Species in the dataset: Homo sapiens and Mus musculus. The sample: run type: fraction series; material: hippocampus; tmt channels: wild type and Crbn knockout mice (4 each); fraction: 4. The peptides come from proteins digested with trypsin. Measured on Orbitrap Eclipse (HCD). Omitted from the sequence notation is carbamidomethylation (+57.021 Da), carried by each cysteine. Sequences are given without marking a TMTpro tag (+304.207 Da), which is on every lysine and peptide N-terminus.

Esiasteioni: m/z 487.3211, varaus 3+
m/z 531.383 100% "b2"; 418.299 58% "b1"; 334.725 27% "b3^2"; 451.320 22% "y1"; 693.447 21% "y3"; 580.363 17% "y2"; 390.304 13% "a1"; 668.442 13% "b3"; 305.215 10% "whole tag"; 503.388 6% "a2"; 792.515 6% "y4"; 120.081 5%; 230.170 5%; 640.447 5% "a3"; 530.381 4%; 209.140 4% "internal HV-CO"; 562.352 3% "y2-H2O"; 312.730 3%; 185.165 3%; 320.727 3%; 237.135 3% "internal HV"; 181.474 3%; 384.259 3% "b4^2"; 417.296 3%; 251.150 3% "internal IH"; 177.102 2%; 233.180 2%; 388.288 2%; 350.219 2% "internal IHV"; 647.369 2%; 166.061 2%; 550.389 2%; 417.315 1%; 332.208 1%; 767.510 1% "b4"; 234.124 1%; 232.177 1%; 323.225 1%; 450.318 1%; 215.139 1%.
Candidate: IIHVLEK
Conf.: 99%
PTMs: only the fixed ones
Formula: C56[13C]14H120N12[15N]4O16
Calculated mass: 1458.9419 Da
Precursor mass error: -0.3 ppm
Matched intensity: 87%
Backbone bonds with an ion: 6 of 6
Residues whose order the peaks leave open: none